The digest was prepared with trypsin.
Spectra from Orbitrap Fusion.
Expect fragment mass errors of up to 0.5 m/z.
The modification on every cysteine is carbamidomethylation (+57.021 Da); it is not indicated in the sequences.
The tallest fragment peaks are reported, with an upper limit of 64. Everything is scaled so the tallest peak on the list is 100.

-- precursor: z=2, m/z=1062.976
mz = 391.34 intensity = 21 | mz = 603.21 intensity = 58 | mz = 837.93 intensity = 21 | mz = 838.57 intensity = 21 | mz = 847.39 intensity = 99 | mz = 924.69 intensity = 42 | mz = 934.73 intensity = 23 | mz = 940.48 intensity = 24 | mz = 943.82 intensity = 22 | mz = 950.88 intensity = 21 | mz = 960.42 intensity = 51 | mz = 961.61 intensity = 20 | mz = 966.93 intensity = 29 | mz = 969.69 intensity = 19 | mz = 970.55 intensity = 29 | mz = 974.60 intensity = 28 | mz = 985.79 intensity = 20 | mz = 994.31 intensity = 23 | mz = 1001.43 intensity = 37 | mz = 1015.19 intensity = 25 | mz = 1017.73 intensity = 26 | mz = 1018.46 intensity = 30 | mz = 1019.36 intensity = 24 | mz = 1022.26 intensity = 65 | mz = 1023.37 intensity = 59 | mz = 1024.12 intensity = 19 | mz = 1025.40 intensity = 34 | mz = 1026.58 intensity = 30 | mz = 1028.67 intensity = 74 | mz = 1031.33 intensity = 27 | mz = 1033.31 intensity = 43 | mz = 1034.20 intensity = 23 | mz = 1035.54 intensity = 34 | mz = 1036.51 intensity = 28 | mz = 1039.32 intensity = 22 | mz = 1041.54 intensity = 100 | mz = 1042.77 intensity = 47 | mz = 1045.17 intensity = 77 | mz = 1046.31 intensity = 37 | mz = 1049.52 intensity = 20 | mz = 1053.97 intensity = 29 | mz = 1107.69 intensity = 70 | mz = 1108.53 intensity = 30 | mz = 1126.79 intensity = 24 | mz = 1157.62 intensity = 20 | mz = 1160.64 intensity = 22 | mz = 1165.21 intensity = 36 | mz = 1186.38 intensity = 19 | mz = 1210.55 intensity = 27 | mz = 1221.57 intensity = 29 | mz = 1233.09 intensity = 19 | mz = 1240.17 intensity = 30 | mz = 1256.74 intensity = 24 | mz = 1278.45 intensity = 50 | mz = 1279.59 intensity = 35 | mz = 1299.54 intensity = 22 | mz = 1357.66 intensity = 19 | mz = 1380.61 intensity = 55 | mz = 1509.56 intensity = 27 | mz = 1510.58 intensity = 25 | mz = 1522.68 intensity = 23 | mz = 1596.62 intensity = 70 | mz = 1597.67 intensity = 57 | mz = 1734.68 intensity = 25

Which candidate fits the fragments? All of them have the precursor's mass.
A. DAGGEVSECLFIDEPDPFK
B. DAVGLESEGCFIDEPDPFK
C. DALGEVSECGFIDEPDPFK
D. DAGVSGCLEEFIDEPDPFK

It's A: DAGGEVSECLFIDEPDPFK. Ion types: b and y; matched: 14 for A, 11 for B, 12 for C and 11 for D.

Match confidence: very strong
Assignments: y7 847.39; y13 1596.62; y9 1107.69; y5 603.21; y13+i 1597.67; y11 1380.61; y8 960.42; b12 1278.45; b11 1165.21; b12+i 1279.59; b10 1018.46; y9+i 1108.53; precursor-18(2+) 1053.97; y12 1509.56; b16 1734.68; y12+i 1510.58; b10+i 1019.36; b14 1522.68; y3 391.34; y8+i 961.61